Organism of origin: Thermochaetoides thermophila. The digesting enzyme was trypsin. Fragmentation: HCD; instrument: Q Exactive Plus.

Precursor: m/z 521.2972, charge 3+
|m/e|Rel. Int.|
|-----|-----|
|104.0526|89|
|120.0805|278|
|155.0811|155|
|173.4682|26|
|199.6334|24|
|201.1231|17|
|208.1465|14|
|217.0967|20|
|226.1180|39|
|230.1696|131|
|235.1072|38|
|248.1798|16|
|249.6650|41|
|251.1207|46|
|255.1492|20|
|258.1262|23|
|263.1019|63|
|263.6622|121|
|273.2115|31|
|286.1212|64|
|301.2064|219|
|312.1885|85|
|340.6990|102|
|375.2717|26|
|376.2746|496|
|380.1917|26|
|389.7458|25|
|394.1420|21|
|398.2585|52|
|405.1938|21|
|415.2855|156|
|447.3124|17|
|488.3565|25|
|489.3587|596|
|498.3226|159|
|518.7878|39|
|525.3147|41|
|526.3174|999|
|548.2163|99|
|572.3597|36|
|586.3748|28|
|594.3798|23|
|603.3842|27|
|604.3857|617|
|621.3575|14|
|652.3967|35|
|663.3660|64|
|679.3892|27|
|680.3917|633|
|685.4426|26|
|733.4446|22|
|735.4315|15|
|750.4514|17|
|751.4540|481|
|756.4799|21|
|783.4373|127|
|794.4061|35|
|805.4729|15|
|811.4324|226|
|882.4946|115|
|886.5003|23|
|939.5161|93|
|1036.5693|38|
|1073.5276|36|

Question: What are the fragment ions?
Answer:
M immonium 104.0526
F immonium 120.0805
int(PG) 155.0811
int(PQ) 226.1180
tag ion 230.1696
int(FD-CO) 235.1072
int(FD) 263.1019
a1 273.2115
int(PGM) 286.1212
b1 301.2064
y1 376.2746
int(PQPG) 380.1917
int(MFD) 394.1420
b2 398.2585
y2 489.3587
a3 498.3226
y7²⁺ 518.7878
b3 526.3174
int(PGMFD) 548.2163
y3-H2O 586.3748
y3 604.3857
a5 652.3967
b5-NH3 663.3660
b5 680.3917
y4-H2O 733.4446
y4 751.4540
a6 783.4373
b6-NH3 794.4061
b6 811.4324
y5 882.4946
y6 939.5161
y7 1036.5693
b8 1073.5276

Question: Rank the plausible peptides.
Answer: (tmt)-APQPGMFDLK(tmt)
Probability: 99%

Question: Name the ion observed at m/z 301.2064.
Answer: The peak at m/z 301.2064 is b1: the first residue (A), charge 1+.